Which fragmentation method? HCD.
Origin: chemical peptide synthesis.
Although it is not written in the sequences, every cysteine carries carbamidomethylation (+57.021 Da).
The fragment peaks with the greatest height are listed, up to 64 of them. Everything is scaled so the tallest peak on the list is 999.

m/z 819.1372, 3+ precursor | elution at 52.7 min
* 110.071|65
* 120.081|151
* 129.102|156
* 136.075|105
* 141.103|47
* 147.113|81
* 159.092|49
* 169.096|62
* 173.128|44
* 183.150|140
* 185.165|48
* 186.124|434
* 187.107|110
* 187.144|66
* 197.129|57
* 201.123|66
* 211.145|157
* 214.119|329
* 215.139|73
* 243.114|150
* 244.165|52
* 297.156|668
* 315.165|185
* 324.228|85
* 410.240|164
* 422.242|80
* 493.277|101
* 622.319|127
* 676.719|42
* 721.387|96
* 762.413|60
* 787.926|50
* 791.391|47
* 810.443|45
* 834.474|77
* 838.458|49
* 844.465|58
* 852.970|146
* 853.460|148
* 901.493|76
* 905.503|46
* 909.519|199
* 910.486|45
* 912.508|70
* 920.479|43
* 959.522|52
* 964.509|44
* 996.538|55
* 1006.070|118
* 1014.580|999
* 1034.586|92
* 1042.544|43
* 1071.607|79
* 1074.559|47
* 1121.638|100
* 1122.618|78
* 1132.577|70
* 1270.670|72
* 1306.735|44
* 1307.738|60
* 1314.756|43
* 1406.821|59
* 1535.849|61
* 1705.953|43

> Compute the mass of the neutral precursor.
2454.390 Da, the result of (m/z minus 1.00728) times 3.

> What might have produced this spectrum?
- NVTIPIIGLNNSGKTVLVEAFQK: 99%

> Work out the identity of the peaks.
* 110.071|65 ?
* 120.081|151 Imm-F
* 129.102|156 y1-H2O
* 136.075|105 ?
* 141.103|47 ?
* 147.113|81 y1
* 159.092|49 ?
* 169.096|62 ?
* 173.128|44 internal-VT-CO
* 183.150|140 internal-IP-CO
* 185.165|48 ?
* 186.124|434 a2
* 187.107|110 ?
* 187.144|66 internal-TI-CO
* 197.129|57 internal-TI-H2O
* 201.123|66 internal-VT
* 211.145|157 internal-IP
* 214.119|329 b2
* 215.139|73 internal-TI
* 243.114|150 ?
* 244.165|52 ?
* 297.156|668 b3-H2O
* 315.165|185 b3
* 324.228|85 internal-IPI
* 410.240|164 b4-H2O
* 422.242|80 y3
* 493.277|101 y4
* 622.319|127 y5
* 676.719|42 ?
* 721.387|96 y6
* 762.413|60 ?
* 787.926|50 ?
* 791.391|47 ?
* 810.443|45 ?
* 834.474|77 y7
* 838.458|49 ?
* 844.465|58 y16-NH3^2
* 852.970|146 y16^2
* 853.460|148 ?
* 901.493|76 ?
* 905.503|46 ?
* 909.519|199 y17^2
* 910.486|45 ?
* 912.508|70 ?
* 920.479|43 ?
* 959.522|52 ?
* 964.509|44 ?
* 996.538|55 ?
* 1006.070|118 y19-NH3^2
* 1014.580|999 y19^2
* 1034.586|92 y9
* 1042.544|43 ?
* 1071.607|79 ?
* 1074.559|47 ?
* 1121.638|100 y21^2
* 1122.618|78 ?
* 1132.577|70 ?
* 1270.670|72 ?
* 1306.735|44 y12
* 1307.738|60 y12 13C
* 1314.756|43 ?
* 1406.821|59 ?
* 1535.849|61 ?
* 1705.953|43 ?

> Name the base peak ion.
m/z 1014.580 = y19^2; the last 19 residues (PIIGLNNSGKTVLVEAFQK), charge 2+.